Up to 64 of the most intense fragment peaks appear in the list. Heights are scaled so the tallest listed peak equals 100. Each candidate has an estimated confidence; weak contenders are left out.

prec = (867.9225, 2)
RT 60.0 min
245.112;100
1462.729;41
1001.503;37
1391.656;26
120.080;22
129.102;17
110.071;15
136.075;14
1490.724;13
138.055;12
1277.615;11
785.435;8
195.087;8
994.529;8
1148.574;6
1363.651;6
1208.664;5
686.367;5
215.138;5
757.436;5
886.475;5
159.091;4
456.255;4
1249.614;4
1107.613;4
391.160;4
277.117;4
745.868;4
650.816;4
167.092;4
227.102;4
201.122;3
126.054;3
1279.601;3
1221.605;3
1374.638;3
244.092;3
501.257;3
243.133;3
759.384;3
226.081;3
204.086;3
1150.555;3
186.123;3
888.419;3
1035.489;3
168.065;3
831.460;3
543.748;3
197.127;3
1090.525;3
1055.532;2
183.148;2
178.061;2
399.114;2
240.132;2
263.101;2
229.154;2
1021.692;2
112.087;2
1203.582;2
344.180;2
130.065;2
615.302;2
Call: IEGRVMVTDFENVPE
Confidence in the match: 99%
Modifications: none
Chemical formula: C75H119N19O26S
Mass error: +0.6 ppm
Explained intensity: 68%
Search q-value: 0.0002
Source protein: Proprotein convertase subtilisin/kexin type 9 (PCSK9, Q8NBP7)
Residues: 196-210
Measured neutral mass: 1733.830 Da
Identified fragments:
* 245.112 = y2
* 344.180 = y3
* 243.133 = b2
* 456.255 = b4
* 686.367 = b6
* 785.435 = b7
* 886.475 = b8
* 1001.503 = b9
* 501.257 = b9(2+)
* 1148.574 = b10
* 1277.615 = b11
* 1391.656 = b12
* 1490.724 = b13
* 745.868 = b13(2+)
* 227.102 = y2-H2O
* 1374.638 = b12-NH3
* 215.138 = a2
* 757.436 = a7
* 1249.614 = a11
* 1462.729 = a13
* 197.127 = int(VP)
* 201.122 = int(VT)
* 226.081 = int(EN-H2O)
* 244.092 = int(EN)
* 263.101 = int(DF)
* 277.117 = int(FE)
* 391.160 = int(FEN)
* 112.087 = R-NH3 immonium
* 120.080 = F immonium

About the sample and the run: The sample was prepared from Homo sapiens. Sample conditions: material: tumor tissue; clinical group: clear cell renal cell carcinoma; extract: HLA class II peptides (Tü39 and L243 immunoprecipitation). There was no protease digestion in this experiment. Run on LTQ Orbitrap, fragmented with HCD.